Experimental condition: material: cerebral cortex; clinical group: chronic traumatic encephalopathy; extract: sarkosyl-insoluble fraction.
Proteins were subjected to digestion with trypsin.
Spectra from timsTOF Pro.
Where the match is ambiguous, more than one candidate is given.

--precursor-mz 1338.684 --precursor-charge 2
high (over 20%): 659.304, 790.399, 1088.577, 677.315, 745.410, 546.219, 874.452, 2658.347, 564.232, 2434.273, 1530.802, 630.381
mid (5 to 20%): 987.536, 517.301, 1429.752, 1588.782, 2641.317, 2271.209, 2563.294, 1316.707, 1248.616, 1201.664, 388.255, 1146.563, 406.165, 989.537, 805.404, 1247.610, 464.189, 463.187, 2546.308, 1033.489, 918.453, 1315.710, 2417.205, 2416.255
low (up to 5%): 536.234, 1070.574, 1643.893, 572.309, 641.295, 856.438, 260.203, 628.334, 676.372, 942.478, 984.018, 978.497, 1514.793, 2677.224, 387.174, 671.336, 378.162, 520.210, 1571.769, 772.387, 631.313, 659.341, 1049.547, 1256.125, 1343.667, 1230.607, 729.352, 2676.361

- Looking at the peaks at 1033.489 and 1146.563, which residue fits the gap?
  Subtraction gives 113.074, which matches the residue mass of leucine or isoleucine (L/I) (113.084).

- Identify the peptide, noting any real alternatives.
  [Acetyl]-AEYGTLLQDLTNNITLEDLEQLK, 99%

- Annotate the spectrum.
  - 378.162: a3
- 388.255: y3
- 406.165: b3
- 463.187: b4
- 517.301: y4
- 536.234: a5
- 546.219: b5-18
- 564.232: b5
- 630.381: y5
- 659.304: b6-18
- 677.315: b6
- 745.410: y6
- 772.387: b7-18
- 790.399: b7
- 856.438: y7-18
- 874.452: y7
- 918.453: b8
- 987.536: y8
- 1033.489: b9
- 1070.574: y9-18
- 1088.577: y9
- 1146.563: b10
- 1201.664: y10
- 1230.607: b11-17
- 1247.610: b11
- 1248.616: b11+i
- 1315.710: y11
- 1343.667: b12-18
- 1429.752: y12
- 1530.802: y13
- 1571.769: b14-17
- 1588.782: b14
- 1643.893: y14
- 2271.209: y20
- 2416.255: y21-18
- 2417.205: b21
- 2434.273: y21
- 2546.308: y22-17
- 2563.294: y22
- 2676.361: precursor

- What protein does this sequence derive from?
  Astrocytic phosphoprotein PEA-15 (PEA15, Q15121), residues 2 to 24.

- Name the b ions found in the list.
  b3, b4, b5, b6, b7, b8, b9, b10, b11, b14 and b21.

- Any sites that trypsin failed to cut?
  It has none.

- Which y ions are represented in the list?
  y3, y4, y5, y6, y7, y8, y9, y10, y11, y12, y13, y14, y20, y21 and y22.